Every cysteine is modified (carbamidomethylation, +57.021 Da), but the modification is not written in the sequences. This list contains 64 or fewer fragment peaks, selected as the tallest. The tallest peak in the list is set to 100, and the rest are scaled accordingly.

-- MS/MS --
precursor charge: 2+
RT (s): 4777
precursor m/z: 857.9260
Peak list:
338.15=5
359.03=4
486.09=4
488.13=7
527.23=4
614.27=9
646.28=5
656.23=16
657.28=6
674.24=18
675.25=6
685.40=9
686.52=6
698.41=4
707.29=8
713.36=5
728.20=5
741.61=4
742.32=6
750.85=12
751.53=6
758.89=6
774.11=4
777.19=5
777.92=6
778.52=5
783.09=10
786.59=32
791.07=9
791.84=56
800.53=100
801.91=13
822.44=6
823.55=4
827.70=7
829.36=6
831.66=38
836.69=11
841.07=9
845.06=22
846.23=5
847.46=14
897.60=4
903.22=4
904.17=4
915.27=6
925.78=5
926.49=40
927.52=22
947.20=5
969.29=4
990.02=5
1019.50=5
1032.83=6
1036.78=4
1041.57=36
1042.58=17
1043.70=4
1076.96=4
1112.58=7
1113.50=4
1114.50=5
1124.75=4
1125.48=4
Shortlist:
- WGDESVPGSPFKVNVP [90%]
Modified residues: none
Calculated monoisotopic mass: 1713.8362 Da
Error: +0.7 ppm
Share of listed intensity explained: 35%
Backbone bonds with an ion: 5 of 15
Protein match: Filamin-C (Flnc, Q8VHX6)
Protein's organism: Mus musculus
Stretches of unproven order: W1-D3, S5-V6, P7-S9, P10-N14, V15-P16
Fragment matches: 359.03 (b3) | 488.13 (b4) | 614.27 (y12++) | 646.28 (a6) | 656.23 (b6-H2O) | 657.28 (b6-H2O iso1) | 674.24 (b6) | 675.25 (b6 iso1) | 685.40 (y6-H2O) | 750.85 (b14++) | 800.53 (y7) | 915.27 (b9) | 1041.57 (y10) | 1042.58 (y10 iso1)

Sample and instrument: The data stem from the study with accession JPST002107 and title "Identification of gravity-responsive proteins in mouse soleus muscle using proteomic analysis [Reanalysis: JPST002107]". Sample from Mus musculus. Conditions of this sample: strain: C57BL/6J; material: soleus muscle; treatment: hypergravity. Proteins were subjected to digestion with trypsin. The spectra were recorded on LTQ Orbitrap Elite. Fragment tolerance: 0.5 m/z.